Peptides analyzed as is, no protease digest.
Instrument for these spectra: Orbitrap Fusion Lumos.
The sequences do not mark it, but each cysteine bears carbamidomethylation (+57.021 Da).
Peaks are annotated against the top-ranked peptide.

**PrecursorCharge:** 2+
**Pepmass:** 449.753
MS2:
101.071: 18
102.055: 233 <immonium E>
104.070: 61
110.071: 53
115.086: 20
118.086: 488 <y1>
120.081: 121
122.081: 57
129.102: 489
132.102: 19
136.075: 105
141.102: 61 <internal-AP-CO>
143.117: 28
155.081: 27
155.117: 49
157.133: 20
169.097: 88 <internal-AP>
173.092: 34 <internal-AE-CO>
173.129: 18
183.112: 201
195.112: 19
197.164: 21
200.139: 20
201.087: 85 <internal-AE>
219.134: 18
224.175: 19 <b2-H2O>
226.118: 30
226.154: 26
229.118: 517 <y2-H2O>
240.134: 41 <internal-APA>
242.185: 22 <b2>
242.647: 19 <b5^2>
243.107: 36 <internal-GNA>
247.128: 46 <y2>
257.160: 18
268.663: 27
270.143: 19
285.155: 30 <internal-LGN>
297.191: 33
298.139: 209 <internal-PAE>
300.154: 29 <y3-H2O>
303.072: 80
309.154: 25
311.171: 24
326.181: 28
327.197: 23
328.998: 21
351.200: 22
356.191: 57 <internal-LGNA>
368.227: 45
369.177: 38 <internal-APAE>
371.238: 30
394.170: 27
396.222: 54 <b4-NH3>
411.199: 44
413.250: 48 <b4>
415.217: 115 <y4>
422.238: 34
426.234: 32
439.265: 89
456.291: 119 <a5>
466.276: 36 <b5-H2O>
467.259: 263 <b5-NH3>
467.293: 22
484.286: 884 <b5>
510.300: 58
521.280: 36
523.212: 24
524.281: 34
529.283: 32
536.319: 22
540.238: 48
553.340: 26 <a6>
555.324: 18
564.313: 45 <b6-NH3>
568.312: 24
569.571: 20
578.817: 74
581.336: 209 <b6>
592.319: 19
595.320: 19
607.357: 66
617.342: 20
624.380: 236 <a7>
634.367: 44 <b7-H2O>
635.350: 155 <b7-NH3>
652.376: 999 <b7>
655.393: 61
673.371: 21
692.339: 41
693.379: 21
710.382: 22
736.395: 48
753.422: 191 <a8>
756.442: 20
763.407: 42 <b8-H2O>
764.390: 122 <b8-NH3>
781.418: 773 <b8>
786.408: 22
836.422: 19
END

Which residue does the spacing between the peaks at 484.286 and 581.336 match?
The gap comes to 97.050. The residue that fits is proline (P), residue mass 97.053.

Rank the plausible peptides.
KLGNAPAEV
Match probability: 99%

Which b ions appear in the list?
b2, b4, b5, b6, b7 and b8.